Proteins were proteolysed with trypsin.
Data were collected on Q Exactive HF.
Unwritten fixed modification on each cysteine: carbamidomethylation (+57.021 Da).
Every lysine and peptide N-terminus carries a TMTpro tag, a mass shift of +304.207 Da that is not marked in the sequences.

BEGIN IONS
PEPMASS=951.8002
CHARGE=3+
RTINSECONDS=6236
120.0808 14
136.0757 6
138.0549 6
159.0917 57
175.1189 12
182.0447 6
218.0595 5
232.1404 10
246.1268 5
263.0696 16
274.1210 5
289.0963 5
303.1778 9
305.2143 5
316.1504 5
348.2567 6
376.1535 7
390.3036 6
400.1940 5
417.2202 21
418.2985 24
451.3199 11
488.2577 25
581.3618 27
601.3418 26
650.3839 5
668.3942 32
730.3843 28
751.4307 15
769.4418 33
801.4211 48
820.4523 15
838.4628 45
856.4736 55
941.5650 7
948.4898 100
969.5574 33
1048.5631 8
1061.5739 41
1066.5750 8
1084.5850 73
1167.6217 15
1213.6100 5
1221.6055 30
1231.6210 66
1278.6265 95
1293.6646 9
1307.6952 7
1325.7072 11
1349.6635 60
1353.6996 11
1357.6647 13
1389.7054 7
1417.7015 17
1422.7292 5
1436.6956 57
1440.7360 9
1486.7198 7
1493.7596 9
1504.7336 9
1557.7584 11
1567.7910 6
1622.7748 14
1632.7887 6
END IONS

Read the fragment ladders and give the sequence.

Precursor record: m/z 951.8002 | charge 3+ | neutral mass 2852.379 Da.

Reading from the C-terminal end, the y series starts at water plus a proton (19.018):
y1 175.1189: +156.1011 = R
y2 232.1404: +57.0215 = G
y3 303.1778: +71.0374 = A
y4 417.2202: +114.0424 = N
y5 488.2577: +71.0375 = A
y6 601.3418: +113.0841 = L/I
y7 730.3843: +129.0425 = E
y8 801.4211: +71.0368 = A
y9 948.4898: +147.0687 = F
y10 1061.5739: +113.0841 = L/I
y11 1221.6055: +160.0316 = C(+57.02)
y12 1278.6265: +57.0210 = G
y13 1349.6635: +71.0370 = A
y14 1436.6956: +87.0321 = S
y15 1622.7748: +186.0792 = W
Remaining mass between the last y ion and MH+: 1230.61 = an unread stretch

Take a proton (1.007) as the start and read the b series from the N-terminus:
b1 418.2985: +417.2912 = L/I with the terminal +304.21
b2 581.3618: +163.0633 = Y
b3 668.3942: +87.0324 = S
b4 769.4418: +101.0476 = T
b5 856.4736: +87.0318 = S
b6 969.5574: +113.0838 = L/I
b7 1084.5850: +115.0276 = D
b8 1231.6210: +147.0360 = M(+15.99)
b9 1417.7015: +186.0805 = W
b10 1504.7336: +87.0321 = S
b 1632.7887: +128.0551 = tentatively Q, or A + G, order unknown

The spectrum is assigned to LYSTSIDM[+15.9949]WSAGCIFAELANAGR, calculated mass 2852.380 Da. Caveat: nothing in these steps tells L from I.

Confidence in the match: 0.99
Identified fragments: y1 at 175.1189, y2 at 232.1404, y3 at 303.1778, y4 at 417.2202, y5 at 488.2577, y6 at 601.3418, y7 at 730.3843, y8 at 801.4211, y9 at 948.4898, y10 at 1061.5739, y11 at 1221.6055, y12 at 1278.6265, y13 at 1349.6635, y14 at 1436.6956, y15 at 1622.7748, b1 at 418.2985, b2 at 581.3618, b3 at 668.3942, b4 at 769.4418, b5 at 856.4736, b6 at 969.5574, b7 at 1084.5850, b8 at 1231.6210, b9 at 1417.7015, b10 at 1504.7336, b12 at 1632.7887, y4-17 at 400.1940, b3-18 at 650.3839, b4-18 at 751.4307, b5-18 at 838.4628, b7-18 at 1066.5750, b8-64 at 1167.6217, b8-18 at 1213.6100, b9-64 at 1353.6996, b10-64 at 1440.7360, b10-18 at 1486.7198, b11-18 at 1557.7584, a1 at 390.3036, a6 at 941.5650, a9 at 1389.7054, internal GC at 218.0595, internal DM[+15.9949] at 263.0696, internal WS at 274.1210, internal AGC at 289.0963, internal SID at 316.1504, internal IDM[+15.9949] at 376.1535, immonium F at 120.0808, immonium Y at 136.0757, immonium W at 159.0917, tag ion at 305.2143